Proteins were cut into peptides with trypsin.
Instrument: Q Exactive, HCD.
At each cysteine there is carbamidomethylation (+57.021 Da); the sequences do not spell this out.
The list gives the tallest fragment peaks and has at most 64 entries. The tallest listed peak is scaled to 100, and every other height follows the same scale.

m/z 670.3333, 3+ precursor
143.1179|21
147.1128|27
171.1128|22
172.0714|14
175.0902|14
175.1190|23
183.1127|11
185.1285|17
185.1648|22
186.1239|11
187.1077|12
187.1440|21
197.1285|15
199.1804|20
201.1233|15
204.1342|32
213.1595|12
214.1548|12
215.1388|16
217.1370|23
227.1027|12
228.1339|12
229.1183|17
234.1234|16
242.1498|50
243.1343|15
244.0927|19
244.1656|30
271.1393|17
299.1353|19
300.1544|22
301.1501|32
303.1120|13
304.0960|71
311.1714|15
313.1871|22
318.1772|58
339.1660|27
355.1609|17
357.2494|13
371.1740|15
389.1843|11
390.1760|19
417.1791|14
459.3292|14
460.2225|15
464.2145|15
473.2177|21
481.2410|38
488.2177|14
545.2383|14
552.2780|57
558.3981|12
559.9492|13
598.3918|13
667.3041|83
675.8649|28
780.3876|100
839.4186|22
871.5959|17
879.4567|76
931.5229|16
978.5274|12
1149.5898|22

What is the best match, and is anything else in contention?
GDMIAGIAMGNVVLDAYNGK
Estimated confidence: 99%

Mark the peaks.
int GI-CO: 143.1179
y1: 147.1128
int GI: 171.1128
int GN: 172.0714
int IA: 185.1285
int VL-CO: 185.1648
y2-H2O: 186.1239
y2-NH3: 187.1077
int LD-CO: 201.1233
y2: 204.1342
int VL: 213.1595
int LD: 229.1183
int IAG: 242.1498
int GNV: 271.1393
int LDA: 300.1544
y3-NH3: 301.1501
int MGN: 303.1120
b3: 304.0960
int NVV: 313.1871
y3: 318.1772
a4: 389.1843
b4: 417.1791
a5: 460.2225
y4-NH3: 464.2145
y4: 481.2410
b5: 488.2177
b6: 545.2383
y5: 552.2780
y6: 667.3041
y7: 780.3876
y8: 879.4567
y9: 978.5274
y11: 1149.5898